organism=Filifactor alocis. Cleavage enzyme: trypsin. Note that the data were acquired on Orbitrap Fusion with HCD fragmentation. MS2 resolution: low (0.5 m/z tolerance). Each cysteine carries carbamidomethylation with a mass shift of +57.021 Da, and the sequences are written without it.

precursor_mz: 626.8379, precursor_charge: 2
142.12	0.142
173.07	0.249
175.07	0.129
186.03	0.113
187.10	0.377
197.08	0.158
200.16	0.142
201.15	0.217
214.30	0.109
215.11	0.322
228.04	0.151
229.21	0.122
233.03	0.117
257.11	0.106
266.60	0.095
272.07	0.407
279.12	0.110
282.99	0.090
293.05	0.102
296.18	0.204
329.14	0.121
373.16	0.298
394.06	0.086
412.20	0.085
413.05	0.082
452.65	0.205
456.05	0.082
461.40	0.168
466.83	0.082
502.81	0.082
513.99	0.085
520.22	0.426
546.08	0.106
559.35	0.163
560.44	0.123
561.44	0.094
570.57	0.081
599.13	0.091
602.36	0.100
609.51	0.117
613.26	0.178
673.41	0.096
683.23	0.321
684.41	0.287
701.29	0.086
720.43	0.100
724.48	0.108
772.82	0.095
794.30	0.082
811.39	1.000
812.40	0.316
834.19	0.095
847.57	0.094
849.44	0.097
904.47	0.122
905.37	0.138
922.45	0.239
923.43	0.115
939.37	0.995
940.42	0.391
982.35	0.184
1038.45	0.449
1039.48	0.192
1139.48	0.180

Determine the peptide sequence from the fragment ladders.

Precursor (2+) at m/z 626.8379: neutral mass 1251.661 Da.

y series, reading in from the C-terminus, initial value water plus a proton (19.018):
y1 175.07: +156.05 = R
y2 272.07: +97.00 = P
y3 373.16: +101.09 = T
y4 520.22: +147.06 = F
y5 683.23: +163.01 = Y
y6 811.39: +128.16 = K/Q
y7 939.37: +127.98 = K/Q
y8 1038.45: +99.08 = V
y9 1139.48: +101.03 = T
MH+ exceeds the last y ion by 113.19, corresponding to L/I

The peptide comes out as LTVQQYFTPR, calculated mass 1251.661 Da. The ladders do not distinguish L from I or K from Q.

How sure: firm, 99%
Interpreted peaks:
811.39 → y6
939.37 → y7
1038.45 → y8
520.22 → y4
272.07 → y2
940.42 → y7 iso1
187.10 → a2
215.11 → b2
683.23 → y5
812.40 → y6 iso1
373.16 → y3
296.18 → b3-H2O
1039.48 → y8 iso1
1139.48 → y9
197.08 → b2-H2O
175.07 → y1
794.30 → y6-NH3